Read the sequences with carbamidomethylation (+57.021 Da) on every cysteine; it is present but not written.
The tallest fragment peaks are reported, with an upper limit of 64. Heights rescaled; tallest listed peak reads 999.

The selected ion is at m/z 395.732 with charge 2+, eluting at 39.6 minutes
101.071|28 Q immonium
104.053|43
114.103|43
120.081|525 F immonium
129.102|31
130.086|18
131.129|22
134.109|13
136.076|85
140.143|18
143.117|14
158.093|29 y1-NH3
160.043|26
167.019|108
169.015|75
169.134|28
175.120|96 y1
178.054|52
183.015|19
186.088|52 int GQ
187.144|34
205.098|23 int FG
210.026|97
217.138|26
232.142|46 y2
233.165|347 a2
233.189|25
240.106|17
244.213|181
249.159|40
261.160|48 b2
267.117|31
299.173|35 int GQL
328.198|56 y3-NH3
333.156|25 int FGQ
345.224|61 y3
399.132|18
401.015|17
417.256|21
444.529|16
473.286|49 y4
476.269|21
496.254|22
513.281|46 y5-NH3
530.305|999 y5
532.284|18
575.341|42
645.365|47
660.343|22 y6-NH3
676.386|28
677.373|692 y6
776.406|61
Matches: {"IFGQLGR": "99%"}
Mods: none | Monoisotopic mass: 789.4497 Da | Intensity explained: 70% | Backbone bonds with an ion: 6 of 6 | Residues whose order the peaks leave open: none
Likely interfering peptide: MYLMLDNKR [z=3] - 417.256 (y3), 532.284 (y4), 645.365 (y5), 776.406 (y6)

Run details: Enzymatic digestion was performed using trypsin. MS instrument: Q Exactive | fragmentation: HCD.